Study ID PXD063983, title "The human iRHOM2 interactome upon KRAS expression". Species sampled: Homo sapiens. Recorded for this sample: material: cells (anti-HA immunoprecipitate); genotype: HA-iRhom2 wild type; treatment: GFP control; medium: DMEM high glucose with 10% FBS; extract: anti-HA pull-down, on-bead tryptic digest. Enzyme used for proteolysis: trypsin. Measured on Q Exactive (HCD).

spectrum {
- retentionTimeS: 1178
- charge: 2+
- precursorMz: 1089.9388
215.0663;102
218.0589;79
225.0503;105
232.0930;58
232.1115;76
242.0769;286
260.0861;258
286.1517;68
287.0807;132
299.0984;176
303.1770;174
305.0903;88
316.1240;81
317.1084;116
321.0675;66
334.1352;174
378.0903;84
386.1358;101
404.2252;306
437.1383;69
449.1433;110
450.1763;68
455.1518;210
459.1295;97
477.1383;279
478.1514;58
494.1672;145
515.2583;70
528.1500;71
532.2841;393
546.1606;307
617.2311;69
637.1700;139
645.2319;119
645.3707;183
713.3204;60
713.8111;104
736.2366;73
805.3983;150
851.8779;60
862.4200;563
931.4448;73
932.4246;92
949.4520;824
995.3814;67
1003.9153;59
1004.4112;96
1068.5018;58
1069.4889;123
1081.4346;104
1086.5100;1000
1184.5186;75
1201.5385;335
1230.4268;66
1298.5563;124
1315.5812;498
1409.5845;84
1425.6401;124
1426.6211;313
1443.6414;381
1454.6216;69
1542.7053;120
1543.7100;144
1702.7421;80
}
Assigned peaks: 303.18 -> y2+, 404.23 -> y3+, 532.28 -> y4+, 645.37 -> y5+, 805.40 -> y6+, 862.42 -> y7+, 949.45 -> y8+, 1086.51 -> y9+, 1201.54 -> y10+, 1315.58 -> y11+, 1443.64 -> y12+, 1542.71 -> y13+, 1702.74 -> y14+, 851.88 -> y14++, 1003.92 -> y17++, 260.09 -> b2+, 317.11 -> b3+, 477.14 -> b4+, 637.17 -> b5+, 736.24 -> b6+, 1230.43 -> b10+, 286.15 -> y2-NH3+, 515.26 -> y4-NH3+, 931.44 -> y8-H2O+, 932.42 -> y8-NH3+, 1068.50 -> y9-H2O+, 1069.49 -> y9-NH3+, 1184.52 -> y10-NH3+, 1298.56 -> y11-NH3+, 1425.64 -> y12-H2O+, 1426.62 -> y12-NH3+, 713.32 -> y12-H2O++, 713.81 -> y12-NH3++, 242.08 -> b2-H2O+, 299.10 -> b3-H2O+, 459.13 -> b4-H2O+, 232.09 -> a2+, 449.14 -> a4+, 1081.43 -> precursor-NH3++, 218.06 -> internal GC(+57.02), 287.08 -> internal SGC(+57.02)-H2O, 305.09 -> internal SGC(+57.02), 321.07 -> internal C(+57.02)C(+57.02), 378.09 -> internal GC(+57.02)C(+57.02), 1004.41 -> y17++ isotope, 1543.71 -> y13+ isotope
Best hit: (+57.02)-DSGC(+57.02)C(+57.02)VQNDHSGC(+57.02)IQTQR
Match probability: 0.80
Also possible: D(+57.02)SGC(+57.02)C(+57.02)VQNDHSGC(+57.02)IQTQR [0.05]
From protein: Inactive rhomboid protein 2 (RHBDF2, Q6PJF5) | Position in protein: 496-513